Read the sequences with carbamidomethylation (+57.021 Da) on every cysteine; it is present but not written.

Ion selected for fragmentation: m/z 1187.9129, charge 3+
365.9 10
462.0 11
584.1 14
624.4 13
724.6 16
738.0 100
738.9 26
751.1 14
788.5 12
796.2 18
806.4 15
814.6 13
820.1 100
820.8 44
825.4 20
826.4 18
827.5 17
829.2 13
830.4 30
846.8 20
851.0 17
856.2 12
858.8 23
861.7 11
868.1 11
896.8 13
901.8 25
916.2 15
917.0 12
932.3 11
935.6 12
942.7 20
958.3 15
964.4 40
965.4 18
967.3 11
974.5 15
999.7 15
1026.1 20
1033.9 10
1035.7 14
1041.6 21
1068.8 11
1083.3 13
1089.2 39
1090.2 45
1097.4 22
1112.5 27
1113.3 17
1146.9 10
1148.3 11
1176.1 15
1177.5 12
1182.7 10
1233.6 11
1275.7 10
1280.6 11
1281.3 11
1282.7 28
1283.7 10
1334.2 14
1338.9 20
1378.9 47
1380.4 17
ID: IYESVLTPPPLGAPEAPEPEPPPADDSPAEPEPR [highly likely]
Molecular formula: C160H241N37O55
Calculated monoisotopic mass: 3560.7199 Da
Explained intensity: 25%
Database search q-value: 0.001
Protein's organism: Homo sapiens
Neutral mass: 3560.717 Da
Stretches of unproven order: I1-T7, P8-G12, P14-E15, P17-E18, P19-E20, P23-A24, D25-R34
Identified fragments:
* 738.0 = y14++
* 788.5 = b7-H2O
* 806.4 = b7
* 851.0 = y16++
* 964.4 = y18++
* 999.7 = y19++
* 1035.7 = b20-H2O++
* 1112.5 = y10
* 1148.3 = y22++
* 1280.6 = y12
* 1338.9 = b13
* 1378.9 = y27++

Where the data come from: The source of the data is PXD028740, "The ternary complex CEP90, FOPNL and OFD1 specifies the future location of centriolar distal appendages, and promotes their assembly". The sample material stems from Homo sapiens. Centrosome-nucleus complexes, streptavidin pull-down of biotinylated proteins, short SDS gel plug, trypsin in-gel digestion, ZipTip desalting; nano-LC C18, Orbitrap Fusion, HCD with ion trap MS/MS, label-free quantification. The sample: strain: HEK293 Flp-In T-REx; material: centrosome-nucleus complexes; extract: streptavidin pull-down (BioID). Peptides were generated by digestion with trypsin. Setup: Orbitrap Fusion, CID. Fragments were measured at unit resolution, so match them within 0.5 m/z.